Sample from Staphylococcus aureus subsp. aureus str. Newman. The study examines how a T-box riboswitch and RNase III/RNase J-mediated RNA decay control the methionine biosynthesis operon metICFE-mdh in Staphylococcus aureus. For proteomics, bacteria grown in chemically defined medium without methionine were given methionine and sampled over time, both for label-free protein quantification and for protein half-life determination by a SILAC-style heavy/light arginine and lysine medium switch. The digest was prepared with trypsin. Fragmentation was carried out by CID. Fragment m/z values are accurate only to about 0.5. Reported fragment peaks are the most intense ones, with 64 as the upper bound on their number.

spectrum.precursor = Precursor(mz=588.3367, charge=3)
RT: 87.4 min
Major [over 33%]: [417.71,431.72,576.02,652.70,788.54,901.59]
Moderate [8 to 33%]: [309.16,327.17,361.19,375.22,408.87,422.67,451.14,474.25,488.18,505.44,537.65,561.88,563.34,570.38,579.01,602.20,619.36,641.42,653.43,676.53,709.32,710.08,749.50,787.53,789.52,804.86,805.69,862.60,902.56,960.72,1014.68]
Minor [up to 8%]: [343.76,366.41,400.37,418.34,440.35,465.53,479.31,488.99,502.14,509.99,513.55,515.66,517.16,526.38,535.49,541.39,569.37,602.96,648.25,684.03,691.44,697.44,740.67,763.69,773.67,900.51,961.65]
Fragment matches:
m/z 788.54: y6
m/z 901.59: y7
m/z 431.72: b7++
m/z 862.60: b7
m/z 1014.68: y8
m/z 641.42: y5
m/z 749.50: b6
m/z 563.34: b4
m/z 375.22: b6++ or b9+++
m/z 789.52: y6 isotope
m/z 902.56: y7 isotope
m/z 619.36: b10++
m/z 561.88: b9++
m/z 684.03: b11++
m/z 400.37: b3
m/z 526.38: y4
m/z 740.67: b12++
Peptide call: R[Label:13C(6)15N(4)]K[Label:13C(6)15N(2)]PYSVILFDEIEK[Label:13C(6)15N(2)]
Probability correct: 99%
Other possibilities: n/a
PTMs: a heavy SILAC label on R1, a heavy SILAC label on K2 and a heavy SILAC label on K14
Elemental formula: C63[13C]18H129N11[15N]8O23
Calculated mass: 1761.9875 Da
Error: +0.4 ppm
From protein: ATP-dependent Clp protease ATP-binding subunit ClpC (clpC, Q99W78)
Protein's organism: Staphylococcus aureus
Measured neutral mass: 1761.988 Da
Order taken from the database: R1-P3, S5-V6, E13-K14